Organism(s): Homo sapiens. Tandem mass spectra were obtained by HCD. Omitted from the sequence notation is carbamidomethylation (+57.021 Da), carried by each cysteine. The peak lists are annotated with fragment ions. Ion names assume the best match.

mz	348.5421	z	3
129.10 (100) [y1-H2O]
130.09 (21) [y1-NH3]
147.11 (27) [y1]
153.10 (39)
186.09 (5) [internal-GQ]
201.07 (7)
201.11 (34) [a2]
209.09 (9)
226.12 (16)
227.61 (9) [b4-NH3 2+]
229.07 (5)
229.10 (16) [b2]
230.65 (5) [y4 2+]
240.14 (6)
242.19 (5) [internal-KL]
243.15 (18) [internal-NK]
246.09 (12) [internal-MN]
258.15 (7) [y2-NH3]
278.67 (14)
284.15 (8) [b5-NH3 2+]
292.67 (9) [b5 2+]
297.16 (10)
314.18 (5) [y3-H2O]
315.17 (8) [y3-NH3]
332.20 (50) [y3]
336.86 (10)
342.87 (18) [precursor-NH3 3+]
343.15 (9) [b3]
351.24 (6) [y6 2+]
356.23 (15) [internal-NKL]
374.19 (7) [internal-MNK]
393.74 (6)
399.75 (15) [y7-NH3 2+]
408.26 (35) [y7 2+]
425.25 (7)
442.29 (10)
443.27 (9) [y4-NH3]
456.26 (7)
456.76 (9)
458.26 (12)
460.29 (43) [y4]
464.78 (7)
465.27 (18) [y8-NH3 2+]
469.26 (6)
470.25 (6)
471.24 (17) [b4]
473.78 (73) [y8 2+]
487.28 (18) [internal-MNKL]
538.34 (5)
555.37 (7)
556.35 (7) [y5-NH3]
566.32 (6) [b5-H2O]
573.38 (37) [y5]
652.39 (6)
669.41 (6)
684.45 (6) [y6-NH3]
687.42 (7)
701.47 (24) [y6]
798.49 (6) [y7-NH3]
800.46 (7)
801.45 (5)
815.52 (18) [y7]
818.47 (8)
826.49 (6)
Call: PMNKLKGQK, 99%
Molecular formula: C45H82N14O12S; Intensity explained: 75%; From protein: Eukaryotic translation initiation factor 3 subunit G (EIF3G, O75821); Residues: 145-153; Measured neutral mass: 1042.604 Da